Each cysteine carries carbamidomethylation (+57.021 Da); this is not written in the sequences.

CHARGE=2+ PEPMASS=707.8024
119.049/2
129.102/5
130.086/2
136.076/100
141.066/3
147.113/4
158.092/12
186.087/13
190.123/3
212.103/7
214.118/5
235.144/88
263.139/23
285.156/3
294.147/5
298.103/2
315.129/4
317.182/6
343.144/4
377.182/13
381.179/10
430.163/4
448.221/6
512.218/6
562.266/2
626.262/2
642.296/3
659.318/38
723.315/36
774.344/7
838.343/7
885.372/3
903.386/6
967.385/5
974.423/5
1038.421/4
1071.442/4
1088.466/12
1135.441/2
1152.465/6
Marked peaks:
Imm-Y	136.08
a2	235.14
y6-CH4SO	659.32
y6	723.32
b2	263.14
int(NA)	186.09
b3	377.18
int(NA-CO)	158.09
y10-CH4SO	1088.47
y3	381.18
y7	838.34
y7-CH4SO	774.34
int(PN)	212.10
b4	448.22
b8	903.39
y10	1152.47
y4	512.22
y3-CH4SO	317.18
y9-CH4SO	974.42
y2	294.15
int(VN)	214.12
y8	967.39
y1-H2O	129.10
int(NAE)	315.13
int(PNM)	343.14
y1	147.11
y9	1038.42
b8-H2O	885.37
int(VNA)	285.16
y1-NH3	130.09
y10-NH3	1135.44
y5	626.26
y5-CH4SO	562.27
Top candidate: YVNAEDPNMSM[Oxidation]K (99%)
Calculated monoisotopic mass: 1413.5905 Da
Precursor mass error: -0.1 ppm
Share of listed intensity explained: 96%
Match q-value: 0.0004
Neutral mass: 1413.590 Da

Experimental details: Organisms in this study: Spodoptera frugiperda and Trichoplusia ni. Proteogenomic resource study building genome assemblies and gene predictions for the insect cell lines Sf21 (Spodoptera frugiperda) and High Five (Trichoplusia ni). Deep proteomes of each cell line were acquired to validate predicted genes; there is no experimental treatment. Conditions of this sample: strain: Sf21; material: cells; extract: tryptic peptides, high pH reversed-phase prefractionated; method: MaxQuant Andromeda peak list, HCD FTMS. The digestion used trypsin. Fragments with a clear isotope pattern were recalculated as singly charged ions.